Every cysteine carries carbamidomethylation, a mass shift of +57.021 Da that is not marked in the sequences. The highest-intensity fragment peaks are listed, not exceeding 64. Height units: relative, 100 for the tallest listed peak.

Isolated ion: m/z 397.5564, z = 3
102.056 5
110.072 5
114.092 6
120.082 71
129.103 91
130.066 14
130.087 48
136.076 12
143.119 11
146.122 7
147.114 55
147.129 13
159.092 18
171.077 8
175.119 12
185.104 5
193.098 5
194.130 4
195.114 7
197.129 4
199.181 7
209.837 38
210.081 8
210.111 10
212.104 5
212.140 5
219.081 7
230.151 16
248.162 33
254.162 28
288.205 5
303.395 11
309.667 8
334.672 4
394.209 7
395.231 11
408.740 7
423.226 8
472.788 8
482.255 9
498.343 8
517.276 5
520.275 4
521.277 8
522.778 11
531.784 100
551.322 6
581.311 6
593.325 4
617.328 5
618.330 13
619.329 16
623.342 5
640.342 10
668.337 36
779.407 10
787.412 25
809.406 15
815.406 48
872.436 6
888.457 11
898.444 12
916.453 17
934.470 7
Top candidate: KPRPMWFTK, 99%
Monoisotopic mass: 1189.6430 Da | Matched intensity: 57% | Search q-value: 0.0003 | Protein's organism: Drosophila melanogaster
Peak identities:
531.784,y8 2+
129.103,y1-H2O
120.082,immonium F
147.114,y1
815.406,int PRPMWF
130.087,y1-NH3
668.337,int PRPMW
248.162,y2
159.092,immonium W
230.151,y2-H2O
809.406,y6
395.231,y3
522.778,b8 2+
779.407,b6-NH3
482.255,int PRPM
581.311,y4
593.325,b5-NH3

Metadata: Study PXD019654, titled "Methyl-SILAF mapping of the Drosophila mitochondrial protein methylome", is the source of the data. The analysed material came from Drosophila melanogaster. The enzyme used for digestion was trypsin. Fragmentation = HCD.